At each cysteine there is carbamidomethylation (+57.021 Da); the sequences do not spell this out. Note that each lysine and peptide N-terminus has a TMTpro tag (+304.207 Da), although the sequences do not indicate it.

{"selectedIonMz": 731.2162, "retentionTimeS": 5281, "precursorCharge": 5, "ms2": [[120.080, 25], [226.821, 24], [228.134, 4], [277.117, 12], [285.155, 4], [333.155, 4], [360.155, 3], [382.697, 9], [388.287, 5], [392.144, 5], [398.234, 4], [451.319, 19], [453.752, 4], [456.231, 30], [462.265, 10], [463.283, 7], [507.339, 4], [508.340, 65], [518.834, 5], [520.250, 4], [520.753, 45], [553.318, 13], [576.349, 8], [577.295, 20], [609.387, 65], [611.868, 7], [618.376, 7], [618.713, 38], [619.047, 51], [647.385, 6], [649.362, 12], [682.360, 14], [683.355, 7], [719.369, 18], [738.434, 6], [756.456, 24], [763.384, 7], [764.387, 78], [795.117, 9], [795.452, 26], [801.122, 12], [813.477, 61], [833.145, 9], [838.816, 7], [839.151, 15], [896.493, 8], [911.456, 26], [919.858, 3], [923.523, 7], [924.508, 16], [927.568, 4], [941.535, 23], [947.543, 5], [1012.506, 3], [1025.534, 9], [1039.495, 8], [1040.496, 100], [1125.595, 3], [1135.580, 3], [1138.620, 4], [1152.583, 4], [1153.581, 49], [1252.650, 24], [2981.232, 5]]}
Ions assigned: 120.080 [F immonium] | 518.834 [b4²⁺] | 553.318 [y5] | 576.349 [b5²⁺] | 611.868 [b6²⁺] | 618.713 [b10³⁺] | 619.047 [b10³⁺ iso1] | 647.385 [b7²⁺] | 682.360 [y6] | 738.434 [b13³⁺] | 795.452 [y7] | 801.122 [b15³⁺] | 838.816 [b16³⁺] | 839.151 [b16³⁺ iso1] | 896.493 [y8] | 927.568 [b10²⁺] | 1025.534 [y9] | 1138.620 [y10]
Peptide call: KAIDDAAAGKPFDTSLLETLEGLAHR [0.99]
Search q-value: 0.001
Stretches of unproven order: K1-D4, A8-K10, P11-D13, T14-S15, G22-R26

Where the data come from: Proteins were subjected to digestion with trypsin. The instrument used was Orbitrap Fusion Lumos.